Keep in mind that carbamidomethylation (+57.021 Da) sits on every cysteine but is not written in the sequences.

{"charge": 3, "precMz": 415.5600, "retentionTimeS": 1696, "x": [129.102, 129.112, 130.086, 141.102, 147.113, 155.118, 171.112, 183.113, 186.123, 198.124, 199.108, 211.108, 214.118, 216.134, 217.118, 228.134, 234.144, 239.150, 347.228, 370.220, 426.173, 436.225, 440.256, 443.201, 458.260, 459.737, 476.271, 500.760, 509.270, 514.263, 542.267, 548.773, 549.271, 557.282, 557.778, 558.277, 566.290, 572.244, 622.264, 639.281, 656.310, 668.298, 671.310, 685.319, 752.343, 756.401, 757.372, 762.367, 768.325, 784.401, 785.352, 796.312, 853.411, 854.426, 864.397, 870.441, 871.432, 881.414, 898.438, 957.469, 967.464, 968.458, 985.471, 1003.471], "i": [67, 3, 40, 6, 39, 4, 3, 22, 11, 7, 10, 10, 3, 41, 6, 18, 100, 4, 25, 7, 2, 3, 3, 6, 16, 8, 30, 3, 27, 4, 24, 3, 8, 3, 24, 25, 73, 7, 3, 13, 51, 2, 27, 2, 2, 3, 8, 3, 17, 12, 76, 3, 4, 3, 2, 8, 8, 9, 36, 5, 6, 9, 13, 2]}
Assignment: INVRNGDEISK
How sure: 0.90
Next best: -
Modified residues: none; Chemical formula: C51H89N17O19; Mass error: +4.9 ppm; Share of listed intensity explained: 62%; Protein match: Carboxypeptidase A4 (CPA4, Q9UI42); Organism: Homo sapiens; Residues whose order the peaks leave open: N5-D7
Labelled peaks: 129.102: y1-H2O, 130.086: y1-NH3, 147.113: y1, 186.123: NV-CO internal, 211.108: b2-NH3, 214.118: NV internal, 216.134: y2-H2O, 217.118: y2-NH3, 228.134: b2, 234.144: y2, 347.228: y3, 370.220: NVR internal, 443.201: RNGD internal, 458.260: y4-H2O, 459.737: y8++, 476.271: y4, 500.760: y9-NH3++, 509.270: y9++, 557.282: y10-H2O++, 557.778: y10-NH3++, 558.277: y10-NH3++ 13C, 566.290: y10++, 762.367: y7, 870.441: a8, 881.414: b8-NH3, 898.438: b8

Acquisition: Organism(s): Homo sapiens. The peptides come from proteins digested with trypsin. Fragmentation mode: HCD.